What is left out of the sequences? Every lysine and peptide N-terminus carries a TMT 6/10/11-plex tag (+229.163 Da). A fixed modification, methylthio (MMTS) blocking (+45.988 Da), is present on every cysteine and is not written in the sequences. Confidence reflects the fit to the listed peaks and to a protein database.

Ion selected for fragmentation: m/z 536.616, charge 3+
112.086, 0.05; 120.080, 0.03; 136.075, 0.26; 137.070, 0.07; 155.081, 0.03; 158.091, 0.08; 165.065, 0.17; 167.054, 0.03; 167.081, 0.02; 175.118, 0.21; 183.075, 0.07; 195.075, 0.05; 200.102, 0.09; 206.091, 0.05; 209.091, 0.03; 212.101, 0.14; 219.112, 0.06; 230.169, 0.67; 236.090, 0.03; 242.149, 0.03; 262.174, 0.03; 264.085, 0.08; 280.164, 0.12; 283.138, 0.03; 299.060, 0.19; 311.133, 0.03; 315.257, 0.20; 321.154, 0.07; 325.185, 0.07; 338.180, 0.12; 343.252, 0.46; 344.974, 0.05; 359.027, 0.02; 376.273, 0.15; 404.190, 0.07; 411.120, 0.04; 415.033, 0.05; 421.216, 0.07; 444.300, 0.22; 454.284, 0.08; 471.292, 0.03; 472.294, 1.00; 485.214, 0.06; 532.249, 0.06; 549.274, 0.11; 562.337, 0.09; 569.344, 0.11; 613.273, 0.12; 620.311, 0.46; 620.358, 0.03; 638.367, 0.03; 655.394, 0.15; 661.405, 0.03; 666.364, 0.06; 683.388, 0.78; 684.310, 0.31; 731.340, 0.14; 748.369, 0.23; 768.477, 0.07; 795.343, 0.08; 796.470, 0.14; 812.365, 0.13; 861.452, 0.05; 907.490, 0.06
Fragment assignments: 112.086 immonium R-NH3, 136.075 immonium Y, 158.091 y1-NH3, 175.118 y1, 200.102 int. QA, 212.101 int. PN, 230.169 cleaved tag, 242.149 int. LQ, 315.257 a1, 321.154 y2-NH3, 325.185 int. PNL, 338.180 y2, 343.252 b1, 421.216 y3-CH4SO, 444.300 a2, 454.284 b2-H2O, 472.294 b2, 485.214 y3, 549.274 y4-CH4SO, 569.344 b3, 613.273 y4, 620.311 y5-CH4SO, 655.394 a4, 666.364 b4-NH3, 683.388 b4, 684.310 y5, 748.369 y6-CH4SO, 768.477 a5, 795.343 y6-NH3, 796.470 b5, 812.365 y6, 861.452 y7-CH4SO
Best candidate: LEPNLQAQM[Oxidation]YR (99%)
Molecular formula: C67[13C]4H115N18[15N]O21S | Share of listed intensity explained: 77% | Bonds covered: 10 of 10 | Neutral mass: 1606.826 Da | Order not shown by the fragments: none

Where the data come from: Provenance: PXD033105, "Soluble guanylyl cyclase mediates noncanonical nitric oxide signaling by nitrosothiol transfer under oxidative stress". Species in the dataset: Mus musculus and Rattus norvegicus. Digestion of the proteins employed trypsin. Tandem mass spectra were obtained on Q Exactive HF.